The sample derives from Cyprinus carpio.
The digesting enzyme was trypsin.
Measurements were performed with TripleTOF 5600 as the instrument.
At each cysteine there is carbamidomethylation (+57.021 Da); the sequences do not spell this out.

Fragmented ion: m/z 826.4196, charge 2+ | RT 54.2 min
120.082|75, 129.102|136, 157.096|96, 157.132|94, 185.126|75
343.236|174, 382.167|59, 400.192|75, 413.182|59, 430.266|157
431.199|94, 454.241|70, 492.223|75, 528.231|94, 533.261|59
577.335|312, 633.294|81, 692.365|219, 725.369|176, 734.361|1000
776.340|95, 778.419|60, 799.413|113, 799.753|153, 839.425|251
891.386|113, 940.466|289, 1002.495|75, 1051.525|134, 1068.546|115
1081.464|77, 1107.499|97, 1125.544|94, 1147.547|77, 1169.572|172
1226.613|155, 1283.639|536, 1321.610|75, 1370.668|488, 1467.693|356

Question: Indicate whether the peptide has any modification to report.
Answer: No.

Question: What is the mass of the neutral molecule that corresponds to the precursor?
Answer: 1650.825 Da; that is (m/z − 1.00728) times 2.

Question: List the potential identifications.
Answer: AIPSGGTQTFDFSPVK (99%)

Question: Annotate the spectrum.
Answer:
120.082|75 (imm F), 129.102|136 (y_1-H2O), 157.096|96 (unknown), 157.132|94 (a_2), 185.126|75 (b_2)
343.236|174 (y_3), 382.167|59 (unknown), 400.192|75 (unknown), 413.182|59 (unknown), 430.266|157 (y_4)
431.199|94 (unknown), 454.241|70 (unknown), 492.223|75 (unknown), 528.231|94 (unknown), 533.261|59 (unknown)
577.335|312 (y_5), 633.294|81 (unknown), 692.365|219 (y_6), 725.369|176 (unknown), 734.361|1000 (y_14^2+)
776.340|95 (unknown), 778.419|60 (unknown), 799.413|113 (unknown), 799.753|153 (unknown), 839.425|251 (y_7)
891.386|113 (unknown), 940.466|289 (y_8), 1002.495|75 (unknown), 1051.525|134 (y_9-NH3), 1068.546|115 (y_9)
1081.464|77 (unknown), 1107.499|97 (unknown), 1125.544|94 (unknown), 1147.547|77 (unknown), 1169.572|172 (y_10)
1226.613|155 (y_11), 1283.639|536 (y_12), 1321.610|75 (unknown), 1370.668|488 (y_13), 1467.693|356 (y_14)